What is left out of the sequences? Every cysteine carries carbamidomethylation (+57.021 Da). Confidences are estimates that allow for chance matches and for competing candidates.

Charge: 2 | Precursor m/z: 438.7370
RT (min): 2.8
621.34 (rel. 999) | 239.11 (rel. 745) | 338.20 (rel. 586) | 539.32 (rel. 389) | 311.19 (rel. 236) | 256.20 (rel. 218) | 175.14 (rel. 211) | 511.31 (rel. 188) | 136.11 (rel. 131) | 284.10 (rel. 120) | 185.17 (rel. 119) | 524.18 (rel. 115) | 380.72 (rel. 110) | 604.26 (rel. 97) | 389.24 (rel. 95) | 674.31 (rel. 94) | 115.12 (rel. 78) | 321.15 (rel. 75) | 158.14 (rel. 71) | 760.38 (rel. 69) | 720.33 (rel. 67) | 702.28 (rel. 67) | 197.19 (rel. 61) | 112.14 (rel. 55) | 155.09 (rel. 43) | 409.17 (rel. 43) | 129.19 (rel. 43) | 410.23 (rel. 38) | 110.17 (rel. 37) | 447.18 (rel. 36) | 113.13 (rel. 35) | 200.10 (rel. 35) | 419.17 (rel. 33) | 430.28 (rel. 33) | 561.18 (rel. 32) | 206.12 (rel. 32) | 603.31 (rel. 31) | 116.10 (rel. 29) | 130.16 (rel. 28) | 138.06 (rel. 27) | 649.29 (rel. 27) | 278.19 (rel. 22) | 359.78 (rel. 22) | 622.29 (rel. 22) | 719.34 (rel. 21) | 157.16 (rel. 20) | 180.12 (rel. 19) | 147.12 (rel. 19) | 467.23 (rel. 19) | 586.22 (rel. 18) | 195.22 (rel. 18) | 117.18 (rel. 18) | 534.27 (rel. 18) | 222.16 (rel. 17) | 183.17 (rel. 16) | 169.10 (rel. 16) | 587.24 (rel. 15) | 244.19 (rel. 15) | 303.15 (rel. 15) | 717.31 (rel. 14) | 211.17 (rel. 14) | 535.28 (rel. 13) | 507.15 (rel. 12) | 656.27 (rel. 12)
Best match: VRPGEYR (confidence 0.99)
Formula: C38H61N13O11 | Calculated monoisotopic mass: 875.4613 Da | Intensity explained: 74% | Backbone bonds with an ion: 6 of 6 | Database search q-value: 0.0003 | Order not shown by the fragments: none
Labelled peaks: {"y(1)": 175.14, "y(2)": 338.20, "y(3)": 467.23, "y(4)": 524.18, "y(5)": 621.34, "y(5)++": 311.19, "y(6)++": 389.24, "b(2)": 256.20, "b(4)": 410.23, "b(5)": 539.32, "b(6)": 702.28, "y(1)-H2O": 157.16, "y(1)-NH3": 158.14, "y(2)-NH3": 321.15, "y(5)-H2O": 603.31, "y(5)-NH3": 604.26, "y(6)-NH3": 760.38, "b(2)-NH3": 239.11, "a(5)": 511.31, "Imm-Y": 136.11, "y(5) isotope": 622.29}

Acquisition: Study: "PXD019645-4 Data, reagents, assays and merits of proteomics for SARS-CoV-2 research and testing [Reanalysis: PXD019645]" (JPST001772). The protein sample was treated with trypsin for digestion. Run on Orbitrap Fusion Lumos. Fragment m/z values are accurate only to about 0.5.